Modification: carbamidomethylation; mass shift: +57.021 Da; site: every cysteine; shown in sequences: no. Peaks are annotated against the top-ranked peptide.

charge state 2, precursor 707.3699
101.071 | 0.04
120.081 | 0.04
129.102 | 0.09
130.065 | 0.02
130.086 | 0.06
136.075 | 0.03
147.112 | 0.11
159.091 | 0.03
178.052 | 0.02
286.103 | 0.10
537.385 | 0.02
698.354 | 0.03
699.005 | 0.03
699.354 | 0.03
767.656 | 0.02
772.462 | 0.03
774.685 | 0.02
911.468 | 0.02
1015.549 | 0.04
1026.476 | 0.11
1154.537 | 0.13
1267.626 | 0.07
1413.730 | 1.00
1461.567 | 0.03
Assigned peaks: 147.112 is y1 +K, 772.462 is y6, 1015.549 is y8 +QD, 286.103 is b2 +[+27.9949]-EQ, 1026.476 is b8, 1154.537 is b9 +Q, 1267.626 is b10 +L, 129.102 is y1-H2O, 130.086 is y1-NH3, 698.354 is p-H2O++, 1413.730 is p, 101.071 is imm(Q)
Assignment: [+27.9949]-EQIQDRLDQLK, probability 85%
Modifications: formylation on the N-terminus
Intensity explained: 85%
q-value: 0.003
Order not shown by the fragments: E1-Q2, Q4-D5, R6-D8

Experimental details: The sample originates from Flavobacterium johnsoniae. Experimental condition: strain: CJ1827 (streptomycin-resistant derivative of ATCC 17061); material: cell lysate; medium: Casitone Yeast Extract (CYE); extract: anti-GFP co-immunoprecipitation after DSSO cross-linking. Proteins were proteolysed with trypsin. The experiment used Q Exactive Plus as its mass spectrometer. Charge deconvolution was applied to those fragments whose charge was readable.